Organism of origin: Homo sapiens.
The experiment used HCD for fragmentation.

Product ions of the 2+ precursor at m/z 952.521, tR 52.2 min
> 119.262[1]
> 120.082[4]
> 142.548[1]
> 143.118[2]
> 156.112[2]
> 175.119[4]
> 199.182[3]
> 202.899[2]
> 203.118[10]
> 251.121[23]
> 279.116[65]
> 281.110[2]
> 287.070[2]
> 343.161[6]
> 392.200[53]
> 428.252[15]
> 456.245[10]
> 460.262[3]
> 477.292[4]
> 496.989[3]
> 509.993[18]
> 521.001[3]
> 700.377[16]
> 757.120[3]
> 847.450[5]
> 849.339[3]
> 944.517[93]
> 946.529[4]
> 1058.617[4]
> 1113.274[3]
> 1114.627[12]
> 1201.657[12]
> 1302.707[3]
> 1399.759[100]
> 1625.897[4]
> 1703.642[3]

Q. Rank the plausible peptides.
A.
  FMLLPTSGIPSSSAQIVR (99%)

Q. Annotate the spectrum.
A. Imm-F at 120.082, y_1 at 175.119, a_2 at 251.121, b_2 at 279.116, int(PTSG) at 343.161, b_3 at 392.200, int(PTSGI) at 456.245, y_14^2 at 700.377, b_8 at 847.450, y_9 at 944.517, y_11 at 1114.627, y_12 at 1201.657, y_13 at 1302.707, y_14 at 1399.759

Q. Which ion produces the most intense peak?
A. The peak at m/z 1399.759 is y_14: the last 14 residues (PTSGIPSSSAQIVR), charge 1+.

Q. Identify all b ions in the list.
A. b2, b3 and b8.

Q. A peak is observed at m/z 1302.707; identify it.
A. Assignment for m/z 1302.707: y_13, i.e. the last 13 residues (TSGIPSSSAQIVR), charge 1+.